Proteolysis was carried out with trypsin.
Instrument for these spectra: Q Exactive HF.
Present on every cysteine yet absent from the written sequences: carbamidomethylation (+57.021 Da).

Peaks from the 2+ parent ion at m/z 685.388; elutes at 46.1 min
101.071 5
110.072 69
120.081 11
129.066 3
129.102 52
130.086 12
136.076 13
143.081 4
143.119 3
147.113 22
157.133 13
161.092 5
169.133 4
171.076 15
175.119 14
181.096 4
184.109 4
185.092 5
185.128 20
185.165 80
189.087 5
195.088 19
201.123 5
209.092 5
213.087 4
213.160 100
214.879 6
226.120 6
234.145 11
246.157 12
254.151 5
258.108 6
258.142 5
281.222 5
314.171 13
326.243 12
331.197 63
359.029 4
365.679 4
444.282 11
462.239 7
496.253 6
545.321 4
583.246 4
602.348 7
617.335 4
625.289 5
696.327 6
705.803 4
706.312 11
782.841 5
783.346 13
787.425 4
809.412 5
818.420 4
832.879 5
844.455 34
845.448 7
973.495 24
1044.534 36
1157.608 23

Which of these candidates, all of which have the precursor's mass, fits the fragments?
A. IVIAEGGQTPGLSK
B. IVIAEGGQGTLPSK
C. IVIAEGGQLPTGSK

Option B: IVIAEGGQGTLPSK. b and y ion matches: 10 for A, 13 for B and 10 for C.

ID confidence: confident
Fragment annotation: b(2) = 213.160 | a(2) = 185.165 | y(3) = 331.197 | y(1)-H2O = 129.102 | y(11) = 1044.534 | y(9) = 844.455 | y(10) = 973.495 | y(12) = 1157.608 | y(1) = 147.113 | int IA = 185.128 | int IA-CO = 157.133 | y(3)-NH3 = 314.171 | b(3) = 326.243 | y(1)-NH3 = 130.086 | y(2) = 234.145 | y(4) = 444.282 | y(6) = 602.348 | int AEG = 258.108 | int PS = 185.092 | imm Q = 101.071 | y(8) = 787.425 | y(5) = 545.321